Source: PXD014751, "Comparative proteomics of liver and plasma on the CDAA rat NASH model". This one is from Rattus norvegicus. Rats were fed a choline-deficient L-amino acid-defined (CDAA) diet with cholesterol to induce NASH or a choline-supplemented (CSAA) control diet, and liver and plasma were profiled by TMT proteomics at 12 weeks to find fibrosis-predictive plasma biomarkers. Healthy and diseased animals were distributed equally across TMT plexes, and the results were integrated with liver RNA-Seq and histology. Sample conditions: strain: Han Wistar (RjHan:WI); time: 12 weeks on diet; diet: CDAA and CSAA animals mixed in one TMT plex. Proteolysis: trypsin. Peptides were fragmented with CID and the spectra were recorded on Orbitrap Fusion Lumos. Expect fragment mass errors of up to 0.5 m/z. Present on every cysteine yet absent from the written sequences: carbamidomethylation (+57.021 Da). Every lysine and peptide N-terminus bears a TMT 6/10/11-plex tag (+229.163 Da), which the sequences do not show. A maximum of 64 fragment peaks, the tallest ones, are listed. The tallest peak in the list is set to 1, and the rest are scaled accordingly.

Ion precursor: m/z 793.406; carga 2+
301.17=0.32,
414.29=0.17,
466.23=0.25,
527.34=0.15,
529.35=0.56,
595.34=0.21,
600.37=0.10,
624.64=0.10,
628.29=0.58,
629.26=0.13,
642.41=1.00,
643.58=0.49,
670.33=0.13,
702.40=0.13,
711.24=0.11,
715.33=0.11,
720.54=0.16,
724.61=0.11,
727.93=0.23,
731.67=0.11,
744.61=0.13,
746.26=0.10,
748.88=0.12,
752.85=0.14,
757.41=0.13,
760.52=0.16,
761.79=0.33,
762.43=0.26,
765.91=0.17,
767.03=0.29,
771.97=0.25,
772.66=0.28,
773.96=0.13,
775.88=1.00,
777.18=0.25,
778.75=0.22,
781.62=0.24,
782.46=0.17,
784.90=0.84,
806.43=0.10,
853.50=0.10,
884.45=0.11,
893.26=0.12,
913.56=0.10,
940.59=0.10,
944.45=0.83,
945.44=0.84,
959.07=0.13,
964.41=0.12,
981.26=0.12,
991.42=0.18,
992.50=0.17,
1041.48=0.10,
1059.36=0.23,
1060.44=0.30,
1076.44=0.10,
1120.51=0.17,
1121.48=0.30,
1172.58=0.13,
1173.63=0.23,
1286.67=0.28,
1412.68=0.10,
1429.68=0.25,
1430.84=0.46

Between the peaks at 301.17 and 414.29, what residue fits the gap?
Observed difference: 113.12. Matching residue: leucine or isoleucine (L/I). Residue mass: 113.08.

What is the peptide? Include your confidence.
ALIDYGEEFSGR (near certain, 99%)

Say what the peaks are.
b1 = 301.17; b2 = 414.29; y4 = 466.23; b3 = 527.34; y5 = 595.34; b4 = 642.41; b4 iso1 = 643.58; y8 = 944.45; b7 = 991.42; y9 = 1059.36; b8 = 1120.51; y10 = 1172.58

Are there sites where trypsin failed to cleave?
There are none.